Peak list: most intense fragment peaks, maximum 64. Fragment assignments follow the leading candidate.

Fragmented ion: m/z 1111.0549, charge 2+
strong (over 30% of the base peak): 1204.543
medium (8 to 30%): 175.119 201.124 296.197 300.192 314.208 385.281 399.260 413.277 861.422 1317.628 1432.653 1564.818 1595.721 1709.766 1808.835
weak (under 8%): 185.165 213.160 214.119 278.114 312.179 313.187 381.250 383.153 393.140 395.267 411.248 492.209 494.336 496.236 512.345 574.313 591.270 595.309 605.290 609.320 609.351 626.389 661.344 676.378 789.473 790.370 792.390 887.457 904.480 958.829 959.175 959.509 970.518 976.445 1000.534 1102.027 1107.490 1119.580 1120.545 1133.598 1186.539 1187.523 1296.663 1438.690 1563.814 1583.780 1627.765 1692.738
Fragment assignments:
175.119  y1 +R
312.179  y2 +H
411.248  y3 +V
574.313  y4 +Y
661.344  y5 +S
861.422  y7 +AE
976.445  y8 +D
1107.490  y9 +M
1204.543  y10 +P
1317.628  y11 +I
1432.653  y12 +D
1595.721  y13 +Y
1709.766  y14 +N
1808.835  y15 +V
201.124  b2 +IS
314.208  b3 +L
413.277  b4 +V
512.345  b5 +V
626.389  b6 +N
904.480  b8 +YD
1186.539  y10-H2O
1187.523  y10-NH3
1692.738  y14-NH3
296.197  b3-H2O
395.267  b4-H2O
494.336  b5-H2O
887.457  b8-NH3
1000.534  b9-NH3
385.281  a4
185.165  internal-LV-CO
213.160  internal-LV
214.119  internal-VN
278.114  internal-NY
300.192  internal-SLV
313.187  internal-VVN
393.140  internal-NYD
399.260  internal-SLVV
492.209  internal-VNYD
Leading candidate: ISLVVNYDIPMDAESYVHR
Conf.: very high, 99%
Could also be: -
Mods: none; Formula: C99H153N25O31S; Error: +3.0 ppm; Bond coverage: 16 of 18; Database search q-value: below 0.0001; Protein: ATP-dependent RNA helicase DeaD (deaD, A0A6L9JST2); Residues: 315-333; Observed mass: 2220.095 Da

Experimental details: Taxon: Photorhabdus laumondii. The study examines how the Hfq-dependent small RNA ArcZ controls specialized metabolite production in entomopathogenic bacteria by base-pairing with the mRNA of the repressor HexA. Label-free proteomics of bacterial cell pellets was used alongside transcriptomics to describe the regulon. Protease used: trypsin. The peptides were measured on Q Exactive.